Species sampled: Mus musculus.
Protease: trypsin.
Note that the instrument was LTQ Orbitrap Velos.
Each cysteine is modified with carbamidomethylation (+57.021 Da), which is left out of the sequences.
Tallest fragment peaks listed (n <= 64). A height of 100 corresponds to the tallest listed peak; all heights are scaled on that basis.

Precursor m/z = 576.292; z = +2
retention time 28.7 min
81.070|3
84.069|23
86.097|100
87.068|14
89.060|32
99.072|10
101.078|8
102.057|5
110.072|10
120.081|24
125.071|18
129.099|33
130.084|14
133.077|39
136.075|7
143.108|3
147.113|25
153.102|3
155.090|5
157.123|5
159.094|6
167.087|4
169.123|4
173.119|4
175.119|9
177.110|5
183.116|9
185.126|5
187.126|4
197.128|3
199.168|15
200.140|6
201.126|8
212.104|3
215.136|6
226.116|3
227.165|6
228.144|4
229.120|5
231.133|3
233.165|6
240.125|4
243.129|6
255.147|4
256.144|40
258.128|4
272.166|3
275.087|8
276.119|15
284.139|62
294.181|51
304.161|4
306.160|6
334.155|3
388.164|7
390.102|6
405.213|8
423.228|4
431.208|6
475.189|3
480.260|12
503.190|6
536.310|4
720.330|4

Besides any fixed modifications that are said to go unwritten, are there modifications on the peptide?
No reportable modification.

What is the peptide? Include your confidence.
1. IDCNLLEFK - confident, 99%

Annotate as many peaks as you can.
| m/z | ion |
|---|---|
| 86.097 | imm. L/I |
| 120.081 | imm. F |
| 130.084 | y1-NH3 |
| 147.113 | y1 |
| 201.126 | a2 |
| 229.120 | b2 |
| 294.181 | y2 |
| 388.164 | int CNL |
| 405.213 | y3-H2O |
| 423.228 | y3 |
| 503.190 | b4 |
| 536.310 | y4 |